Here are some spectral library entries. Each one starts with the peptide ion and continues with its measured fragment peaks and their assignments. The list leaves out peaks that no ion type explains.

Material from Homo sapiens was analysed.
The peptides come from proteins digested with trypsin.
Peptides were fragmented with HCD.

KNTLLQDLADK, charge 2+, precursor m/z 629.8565
m/z: 129.103 | intensity: 100 | annotation: y1-H2O+
m/z: 130.087 | intensity: 13 | annotation: y1-NH3+
m/z: 147.113 | intensity: 29 | annotation: y1+
m/z: 216.099 | intensity: 7 | annotation: internal NT
m/z: 226.120 | intensity: 26 | annotation: b2-NH3+
m/z: 242.151 | intensity: 4 | annotation: internal LQ
m/z: 243.146 | intensity: 21 | annotation: b2+
m/z: 244.094 | intensity: 4 | annotation: internal QD
m/z: 244.129 | intensity: 5 | annotation: y2-H2O+
m/z: 262.141 | intensity: 40 | annotation: y2+
m/z: 311.173 | intensity: 4 | annotation: internal NTL-H2O
m/z: 327.167 | intensity: 6 | annotation: b3-NH3+
m/z: 329.183 | intensity: 8 | annotation: internal NTL
m/z: 333.178 | intensity: 24 | annotation: y3+
m/z: 344.194 | intensity: 8 | annotation: b3+
m/z: 357.179 | intensity: 11 | annotation: internal LQD
m/z: 439.268 | intensity: 5 | annotation: b4-H2O+
m/z: 440.254 | intensity: 5 | annotation: b4-NH3+
m/z: 442.267 | intensity: 6 | annotation: internal NTLL
m/z: 446.263 | intensity: 41 | annotation: y4+
m/z: 457.279 | intensity: 10 | annotation: b4+
m/z: 470.262 | intensity: 5 | annotation: internal LLQD
m/z: 552.356 | intensity: 4 | annotation: b5-H2O+
m/z: 561.291 | intensity: 24 | annotation: y5+
m/z: 570.365 | intensity: 11 | annotation: b5+
m/z: 620.851 | intensity: 23 | annotation: precursor-H2O++
m/z: 621.347 | intensity: 55 | annotation: precursor-NH3++
m/z: 671.337 | intensity: 6 | annotation: y6-H2O+
m/z: 672.322 | intensity: 12 | annotation: y6-NH3+
m/z: 689.349 | intensity: 28 | annotation: y6+
m/z: 698.422 | intensity: 5 | annotation: b6+
m/z: 796.425 | intensity: 6 | annotation: b7-NH3+
m/z: 802.433 | intensity: 59 | annotation: y7+
m/z: 813.450 | intensity: 28 | annotation: b7+
m/z: 915.519 | intensity: 30 | annotation: y8+
m/z: 926.540 | intensity: 7 | annotation: b8+
m/z: 980.553 | intensity: 5 | annotation: b9-NH3+
m/z: 997.573 | intensity: 10 | annotation: b9+
m/z: 998.568 | intensity: 10 | annotation: b9+ iso1
m/z: 1016.567 | intensity: 54 | annotation: y9+
m/z: 1095.569 | intensity: 5 | annotation: b10-NH3+
m/z: 1112.599 | intensity: 20 | annotation: b10+
m/z: 1113.596 | intensity: 21 | annotation: b10+ iso1
m/z: 1130.611 | intensity: 69 | annotation: y10+
Probability correct: 99%